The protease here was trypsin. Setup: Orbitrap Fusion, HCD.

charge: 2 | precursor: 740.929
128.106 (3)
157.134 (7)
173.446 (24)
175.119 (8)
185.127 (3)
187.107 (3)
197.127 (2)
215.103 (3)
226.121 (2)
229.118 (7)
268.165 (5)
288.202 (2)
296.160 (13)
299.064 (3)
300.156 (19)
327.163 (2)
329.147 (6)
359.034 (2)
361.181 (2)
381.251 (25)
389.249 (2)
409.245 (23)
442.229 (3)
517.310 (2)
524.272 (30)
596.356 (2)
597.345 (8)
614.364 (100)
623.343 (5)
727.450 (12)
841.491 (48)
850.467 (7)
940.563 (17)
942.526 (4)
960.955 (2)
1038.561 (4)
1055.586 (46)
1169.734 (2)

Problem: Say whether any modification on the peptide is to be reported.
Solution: No modification to report.

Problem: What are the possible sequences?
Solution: QLAIDVNIPQTLR
Confidence: 99%
Alternative assignments: n/a

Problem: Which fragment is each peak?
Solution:
y1+ 175.12
y2+ 288.20
y3+ 389.25
y4+ 517.31
y5+ 614.36
y6+ 727.45
y7+ 841.49
y8+ 940.56
y9+ 1055.59
y5-H2O+ 596.36
y5-NH3+ 597.35
y9-NH3+ 1038.56
b3-NH3+ 296.16
b4-NH3+ 409.25
b5-NH3+ 524.27
b6-NH3+ 623.34
b8-NH3+ 850.47
int LA-CO 157.13
int LA 185.13
int DV-CO 187.11
int DV 215.10
int PQ 226.12
int ID 229.12
int AID 300.16
int DVN 329.15
int IDVN 442.23